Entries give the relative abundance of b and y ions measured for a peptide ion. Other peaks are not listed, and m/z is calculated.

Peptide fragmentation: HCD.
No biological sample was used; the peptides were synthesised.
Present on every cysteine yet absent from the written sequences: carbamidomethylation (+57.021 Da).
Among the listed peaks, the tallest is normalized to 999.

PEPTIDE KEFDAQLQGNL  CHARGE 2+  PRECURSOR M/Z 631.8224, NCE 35
132.102 160 y1+
246.145 190 y2+
258.145 100 b2+
303.166 100 y3+
360.172 90 b6++
405.213 180 b3+
416.714 70 b7++
431.225 70 y4+
509.254 70 b9++
520.240 290 b4+
544.309 40 y5+
591.277 400 b5+
719.336 999 b6+
832.420 569 b7+
960.479 180 b8+
1017.500 110 b9+
1131.543 60 b10+

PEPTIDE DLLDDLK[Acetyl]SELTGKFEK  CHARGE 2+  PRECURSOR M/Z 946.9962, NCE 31
147.113 130 y1+
229.118 869 b2+
342.202 170 b3+
423.224 150 y3+
457.229 110 b4+
572.256 310 b5+
608.340 340 y5+
685.340 120 b6+
709.388 430 y6+
718.885 150 y12++
776.399 90 y13++
822.472 130 y7+
832.941 490 y14++
889.483 300 y15++
1038.547 999 y9+
1208.652 789 y10+
1436.763 110 y12+
1551.790 350 y13+

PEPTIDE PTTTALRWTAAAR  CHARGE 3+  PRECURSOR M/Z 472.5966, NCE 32
175.119 130 y1+
199.108 70 b2+
317.193 10 y3+
416.233 10 y7++
464.256 20 b8++
472.240 160 b5+
472.775 130 y8++
489.278 30 y5+
508.293 90 y9++
550.298 20 b10++
558.817 190 y10++
609.341 759 y11++
659.865 999 y12++
675.357 60 y6+
927.505 30 b8+
1015.580 10 y9+
1099.589 10 b10+

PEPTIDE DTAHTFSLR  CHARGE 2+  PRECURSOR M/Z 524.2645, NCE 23
175.119 140 y1+
217.082 290 b2+
375.235 120 y3+
380.709 849 y6++
416.227 639 y7++
425.178 410 b4+
466.751 490 y8++
522.303 420 y4+
526.226 230 b5+
623.351 999 y5+
673.294 80 b6+
760.410 360 y6+
873.410 50 b8+

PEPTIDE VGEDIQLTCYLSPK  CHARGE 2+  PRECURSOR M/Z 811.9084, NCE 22
157.097 53 b2+
244.166 473 y2+
286.140 105 b3+
331.198 736 y3+
401.167 289 b4+
444.282 79 y4+
514.251 368 b5+
607.345 105 y5+
611.829 26 y10++
642.309 289 b6+
733.863 79 y12++
755.393 315 b7+
762.374 105 y13++
767.376 289 y6+
856.441 105 b8+
868.423 762 y7+
981.507 657 y8+
1016.472 53 b9+
1109.566 999 y9+
1179.535 79 b10+
1222.650 184 y10+
1292.619 289 b11+
1337.677 158 y11+
1379.651 158 b12+
1523.741 26 y13+

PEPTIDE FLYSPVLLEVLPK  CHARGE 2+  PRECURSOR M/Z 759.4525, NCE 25
244.166 190 y2+
261.160 639 b2+
357.250 60 y3+
424.223 200 b3+
456.318 30 y4+
504.329 460 y9++
511.255 190 b4+
547.845 100 y10++
585.361 80 y5+
629.376 60 y11++
698.445 100 y6+
707.376 30 b6+
811.529 80 y7+
820.460 10 b7+
910.597 60 y8+
933.544 20 b8+
1007.650 999 y9+
1094.682 559 y10+
1161.655 10 b10+
1257.745 829 y11+
1274.740 30 b11+
1370.829 20 y12+

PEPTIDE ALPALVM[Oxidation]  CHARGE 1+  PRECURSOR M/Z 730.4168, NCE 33
166.053 300 y1+
185.128 50 b2+
265.122 400 y2+
282.181 999 b3+
353.218 480 b4+
378.206 170 y3+
449.243 40 y4+
466.302 260 b5+
546.296 879 y5+
565.371 70 b6+

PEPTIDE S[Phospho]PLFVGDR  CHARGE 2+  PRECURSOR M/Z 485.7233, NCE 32
175.119 140 y1+
265.058 10 b2+
297.156 20 y5++
347.167 120 y3+
378.142 80 b3+
402.224 50 y7++
446.236 230 y4+
593.304 999 y5+
706.388 150 y6+
803.441 20 y7+

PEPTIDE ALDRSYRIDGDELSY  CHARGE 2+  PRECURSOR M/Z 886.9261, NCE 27
182.081 20 y1+
185.128 10 b2+
269.113 70 y2+
431.730 30 b7++
456.257 30 b4+
488.272 10 b8++
543.289 10 b5+
545.786 999 b9++
574.296 20 b10++
631.810 709 b11++
683.288 20 y6+
696.331 160 b12++
737.352 340 y12++
752.873 80 b13++
794.866 30 y13++
796.389 110 b14++
862.453 10 b7+
1090.564 20 b9+
1317.596 20 y11+

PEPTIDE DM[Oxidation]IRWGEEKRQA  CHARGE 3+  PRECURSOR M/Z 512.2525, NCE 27
263.070 250 b2+
316.180 500 y5++
580.302 500 y9++
636.844 999 y10++

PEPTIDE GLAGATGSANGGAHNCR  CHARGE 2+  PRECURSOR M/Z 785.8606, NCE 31
171.113 188 b2+
175.119 35 y1+
242.150 94 b3+
299.171 129 b4+
335.150 153 y2+
370.208 153 b5+
443.191 35 y8++
449.193 270 y3+
471.256 118 b6+
550.736 153 y11++
586.251 329 y4+
601.260 470 y12++
615.310 35 b8+
636.779 118 y13++
657.289 165 y5+
665.289 400 y14++
700.808 588 y15++
714.310 129 y6+
771.331 388 y7+
885.374 564 y8+
956.411 435 y9+
1043.444 400 y10+
1100.465 999 y11+
1122.529 94 b14+
1201.513 835 y12+
1272.550 153 y13+
1329.571 153 y14+

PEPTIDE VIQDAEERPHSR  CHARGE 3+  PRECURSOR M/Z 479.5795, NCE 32
175.119 50 y1+
213.160 80 b2+
326.686 50 y5++
391.207 120 y6++
455.728 30 y7++
491.247 320 y8++
496.263 70 y4+
548.760 310 y9++
612.789 999 y10++
669.331 270 y11++